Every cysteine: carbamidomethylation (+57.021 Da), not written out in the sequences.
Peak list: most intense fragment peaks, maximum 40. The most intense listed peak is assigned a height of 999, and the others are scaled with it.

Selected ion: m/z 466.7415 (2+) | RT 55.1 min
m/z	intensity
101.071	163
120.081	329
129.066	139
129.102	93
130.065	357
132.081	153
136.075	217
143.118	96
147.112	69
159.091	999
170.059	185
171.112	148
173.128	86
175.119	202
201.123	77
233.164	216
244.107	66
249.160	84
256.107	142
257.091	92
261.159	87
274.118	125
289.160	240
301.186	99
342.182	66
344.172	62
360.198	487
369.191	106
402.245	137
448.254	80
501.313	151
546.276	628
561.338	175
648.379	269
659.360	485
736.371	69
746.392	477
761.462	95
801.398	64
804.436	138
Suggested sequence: WSLWAGGR
Confidence in the match: confident
Also possible: n/a
PTMs: none
Chemical formula: C44H61N13O10
Calculated monoisotopic mass: 931.4664 Da
Mass error: +2.2 ppm
Intensity explained: 55%
Cleavages seen: 6 of 7
Protein match: Transmembrane emp24 domain-containing protein 4-like (LOC116287105, A0A6P8HAQ9)
Location: 111-118
Fragment assignments:
159.091 Imm-W
546.276 y5
360.198 y4
659.360 y6
746.392 y7
289.160 y3
175.119 y1
101.071 int(AG-CO)
256.107 b2-H2O
129.066 int(AG)
274.118 b2
369.191 b3-H2O
173.128 int(SL-CO)
201.123 int(SL)
Further peaks fit a co-eluting peptide: VAIFVIGGR [z=2] - b2 171.112, y4 402.245, y5 501.313, y6 648.379, y7 761.462

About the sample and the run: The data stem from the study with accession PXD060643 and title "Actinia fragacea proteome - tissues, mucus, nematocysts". Sample source (organism): Actinia fragacea. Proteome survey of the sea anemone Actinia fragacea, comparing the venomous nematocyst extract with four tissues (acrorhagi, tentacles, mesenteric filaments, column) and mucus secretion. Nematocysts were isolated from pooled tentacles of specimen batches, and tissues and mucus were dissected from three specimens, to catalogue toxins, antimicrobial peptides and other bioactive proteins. The sample: material: nematocysts; extract: SDT buffer protein extract, trypsin digest. Digested with trypsin. Spectra were acquired on Q Exactive HF.